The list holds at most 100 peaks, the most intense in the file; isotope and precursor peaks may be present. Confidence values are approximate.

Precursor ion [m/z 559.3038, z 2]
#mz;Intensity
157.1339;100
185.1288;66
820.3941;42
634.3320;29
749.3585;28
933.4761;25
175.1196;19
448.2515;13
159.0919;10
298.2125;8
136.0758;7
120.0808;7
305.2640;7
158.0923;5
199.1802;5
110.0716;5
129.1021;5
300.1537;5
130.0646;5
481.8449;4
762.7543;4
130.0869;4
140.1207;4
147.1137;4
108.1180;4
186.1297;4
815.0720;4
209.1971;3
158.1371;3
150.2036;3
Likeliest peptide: ALLADWTTAR, probability 99%
Modifications: none | Calculated monoisotopic mass: 1116.5928 Da | Precursor mass error: +0.3 ppm | Bonds covered: 6 of 9 | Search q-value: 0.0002 | Protein match: Glutamate synthase [NADPH] large chain (gltB1, Q0K672) | Residues whose order the peaks leave open: A1-L2, T7-A9
Matched peaks:
* 175.1196 = y(1)
* 448.2515 = y(4)
* 634.3320 = y(5)
* 749.3585 = y(6)
* 820.3941 = y(7)
* 933.4761 = y(8)
* 185.1288 = b(2)
* 298.2125 = b(3)
* 158.0923 = y(1)-NH3
* 157.1339 = a(2)
* 300.1537 = internal LAD
* 159.0919 = immonium W
* 158.1371 = a(2) M+1

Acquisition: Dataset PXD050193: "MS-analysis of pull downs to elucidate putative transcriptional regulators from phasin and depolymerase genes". The biological source of the sample is Cupriavidus necator H16. Biotinylated promoter DNA on streptavidin magnetic beads pulled down proteins from French-press lysates. Eluates were separated by SDS-PAGE, then in-gel reduced, alkylated and trypsin-digested, and desalted on C18 StageTips. Analysis used a 50 cm C18 nanoLC column on a Q Exactive HF, DDA top10 HCD. Conditions of this sample: strain: Re2058/pCB113 (derived from H16); material: promoter pull-down eluate from crude protein extract; medium: mineral salts medium with canola oil and urea; treatment: promoter DNA pull-down. Protein cleavage by trypsin. Tandem mass spectra were obtained on Q Exactive HF. Note that fragments of known charge are reported as if singly charged.